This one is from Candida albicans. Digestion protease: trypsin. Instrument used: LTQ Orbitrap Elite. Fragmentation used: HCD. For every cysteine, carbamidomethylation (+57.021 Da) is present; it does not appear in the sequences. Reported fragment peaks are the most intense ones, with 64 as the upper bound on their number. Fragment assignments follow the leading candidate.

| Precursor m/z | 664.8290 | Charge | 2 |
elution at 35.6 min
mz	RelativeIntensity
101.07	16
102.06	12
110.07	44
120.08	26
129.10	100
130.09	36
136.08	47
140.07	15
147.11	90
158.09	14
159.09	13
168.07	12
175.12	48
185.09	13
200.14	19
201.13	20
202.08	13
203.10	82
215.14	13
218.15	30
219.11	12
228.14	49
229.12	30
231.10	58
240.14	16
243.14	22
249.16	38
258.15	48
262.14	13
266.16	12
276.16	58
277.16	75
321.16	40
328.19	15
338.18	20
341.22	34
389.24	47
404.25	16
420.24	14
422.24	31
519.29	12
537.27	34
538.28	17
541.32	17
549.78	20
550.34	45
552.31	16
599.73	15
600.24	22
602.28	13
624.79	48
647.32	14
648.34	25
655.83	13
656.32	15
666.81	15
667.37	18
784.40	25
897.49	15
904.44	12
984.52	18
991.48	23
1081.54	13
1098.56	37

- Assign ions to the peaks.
  y1+: 147.11
y2+: 276.16
y3+: 404.25
y6+: 784.40
y8+: 984.52
y9+: 1098.56
y9++: 549.78
b2+: 231.10
y1-H2O+: 129.10
y1-NH3+: 130.09
y2-H2O+: 258.15
y9-NH3+: 1081.54
a2+: 203.10
precursor-H2O++: 655.83
precursor-NH3++: 656.32
Imm-E: 102.06
Imm-H: 110.07

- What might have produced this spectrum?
  TENSLNEHKEK [99%]

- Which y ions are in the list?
  y1, y2, y3, y6, y8 and y9.

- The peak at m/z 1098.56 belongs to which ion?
  At m/z 1098.56: y9+, corresponding to the last 9 residues (NSLNEHKEK), charge 1+.

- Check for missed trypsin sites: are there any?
  After K9; 1 in total.